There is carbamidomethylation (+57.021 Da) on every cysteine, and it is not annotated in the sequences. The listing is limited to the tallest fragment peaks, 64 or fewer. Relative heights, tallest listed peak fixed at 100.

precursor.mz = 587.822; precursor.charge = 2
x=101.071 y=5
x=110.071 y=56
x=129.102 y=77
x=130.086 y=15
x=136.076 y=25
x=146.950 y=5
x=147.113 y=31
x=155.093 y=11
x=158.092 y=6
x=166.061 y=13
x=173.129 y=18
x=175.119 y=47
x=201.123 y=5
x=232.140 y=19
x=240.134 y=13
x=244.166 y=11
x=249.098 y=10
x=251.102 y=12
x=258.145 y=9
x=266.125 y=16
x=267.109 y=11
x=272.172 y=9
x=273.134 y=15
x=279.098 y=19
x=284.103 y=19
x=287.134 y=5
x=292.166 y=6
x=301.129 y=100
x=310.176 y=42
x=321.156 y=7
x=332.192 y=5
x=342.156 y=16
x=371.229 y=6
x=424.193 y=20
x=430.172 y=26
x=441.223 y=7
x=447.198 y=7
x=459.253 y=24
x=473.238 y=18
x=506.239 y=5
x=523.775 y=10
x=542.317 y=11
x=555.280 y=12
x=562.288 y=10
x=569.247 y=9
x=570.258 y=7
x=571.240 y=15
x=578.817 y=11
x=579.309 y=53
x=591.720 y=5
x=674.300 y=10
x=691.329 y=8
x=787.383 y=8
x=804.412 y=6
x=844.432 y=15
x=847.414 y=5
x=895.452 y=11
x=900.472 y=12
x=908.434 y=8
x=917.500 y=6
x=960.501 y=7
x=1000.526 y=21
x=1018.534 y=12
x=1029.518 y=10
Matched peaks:
175.119: y1
562.288: y4
691.329: y5
804.412: y6
917.500: y7
459.253: y7(2+)
523.775: y8(2+)
258.145: b2
371.229: b3
1000.526: b8
158.092: y1-NH3
273.134: y4-NH3(2+)
674.300: y5-NH3
787.383: y6-NH3
900.472: y7-NH3
1029.518: y8-NH3
240.134: b2-H2O
578.817: p-H2O(2+)
579.309: p-NH3(2+)
Leading candidate: KELIECARR, very high
Calculated monoisotopic mass: 1173.6288 Da
Bonds covered: 6 of 8
Protein match: Talin-1 (TLN1, Q9Y490)
Residues: 1948-1956
Precursor neutral mass: 1173.629 Da

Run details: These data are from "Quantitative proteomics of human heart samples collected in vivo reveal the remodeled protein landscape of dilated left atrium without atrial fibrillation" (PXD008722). Source species: Homo sapiens. Sample conditions: material: right atrium biopsy; clinical group: mitral valve regurgitation; fraction: 10. Peptides were generated by digestion with trypsin. For these measurements the instrument was Q Exactive and fragmentation was done by HCD.